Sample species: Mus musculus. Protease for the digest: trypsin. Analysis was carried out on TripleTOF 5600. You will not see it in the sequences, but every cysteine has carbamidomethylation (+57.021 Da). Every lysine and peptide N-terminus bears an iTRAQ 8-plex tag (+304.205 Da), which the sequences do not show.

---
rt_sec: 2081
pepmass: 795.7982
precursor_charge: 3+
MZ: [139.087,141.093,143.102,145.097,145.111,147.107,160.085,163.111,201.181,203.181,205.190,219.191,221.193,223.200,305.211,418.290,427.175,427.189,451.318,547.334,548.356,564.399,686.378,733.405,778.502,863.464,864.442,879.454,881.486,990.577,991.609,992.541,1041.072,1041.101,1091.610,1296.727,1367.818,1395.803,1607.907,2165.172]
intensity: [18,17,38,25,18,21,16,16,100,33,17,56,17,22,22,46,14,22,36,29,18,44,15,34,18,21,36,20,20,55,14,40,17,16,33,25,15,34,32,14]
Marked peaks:
| m/z | ion |
|---|---|
| 451.318 | y1 |
| 564.399 | y2 |
| 778.502 | y4 |
| 990.577 | y6 |
| 418.290 | b1 |
| 547.334 | b2 |
| 733.405 | b4 |
| 864.442 | b5 |
| 1296.727 | b6 |
| 1395.803 | b7 |
| 1607.907 | b9 |
| 1367.818 | a7 |
| 305.211 | intact tag |
Suggested sequence: IEGEMKVPDVDIK, 0.99
Mods: only the fixed ones | Elemental formula: C85[13C]21H181N24[15N]3O31S | Calculated monoisotopic mass: 2384.3753 Da | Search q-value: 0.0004 | From protein: AHNAK nucleoprotein (Ahnak, E9Q616)